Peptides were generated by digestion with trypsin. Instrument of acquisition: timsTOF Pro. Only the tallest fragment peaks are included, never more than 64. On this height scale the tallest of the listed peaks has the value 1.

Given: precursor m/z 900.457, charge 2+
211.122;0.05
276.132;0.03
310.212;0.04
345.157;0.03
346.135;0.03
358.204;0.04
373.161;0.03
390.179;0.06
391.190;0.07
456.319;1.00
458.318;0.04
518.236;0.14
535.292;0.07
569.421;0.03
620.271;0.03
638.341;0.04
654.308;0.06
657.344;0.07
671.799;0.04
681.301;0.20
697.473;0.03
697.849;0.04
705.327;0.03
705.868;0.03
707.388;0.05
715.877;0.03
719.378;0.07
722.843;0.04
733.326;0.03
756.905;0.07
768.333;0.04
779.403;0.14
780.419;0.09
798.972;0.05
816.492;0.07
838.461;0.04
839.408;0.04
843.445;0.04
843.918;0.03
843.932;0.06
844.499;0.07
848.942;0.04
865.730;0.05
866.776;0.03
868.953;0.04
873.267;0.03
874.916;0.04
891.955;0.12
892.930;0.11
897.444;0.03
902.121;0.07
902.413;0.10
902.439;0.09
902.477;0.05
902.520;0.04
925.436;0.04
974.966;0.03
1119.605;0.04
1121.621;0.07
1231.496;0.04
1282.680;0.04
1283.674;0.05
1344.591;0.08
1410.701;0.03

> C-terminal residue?
Lysine, i.e. K.

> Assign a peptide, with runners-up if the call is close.
NQFQYSSTM[Oxidation]QIPVLK
Estimated confidence: secure

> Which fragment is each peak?
456.319 -> y4, 697.473 -> y6, 844.499 -> y7, 1119.605 -> y10, 1282.680 -> y11, 705.868 -> y12++, 779.403 -> y13++, 843.445 -> y14++, 390.179 -> b3, 518.236 -> b4, 681.301 -> b5, 768.333 -> b6, 1231.496 -> b10, 1344.591 -> b11, 891.955 -> parent-NH3++, 310.212 -> internal IPV, 1283.674 -> y11 13C

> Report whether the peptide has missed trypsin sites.
None were missed.

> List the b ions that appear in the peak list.
b3, b4, b5, b6, b10 and b11.

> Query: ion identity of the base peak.
m/z 456.319 = y4; the last 4 residues (PVLK), charge 1+.

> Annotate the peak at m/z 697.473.
m/z 697.473 corresponds to y6, i.e. the last 6 residues (QIPVLK), charge 1+.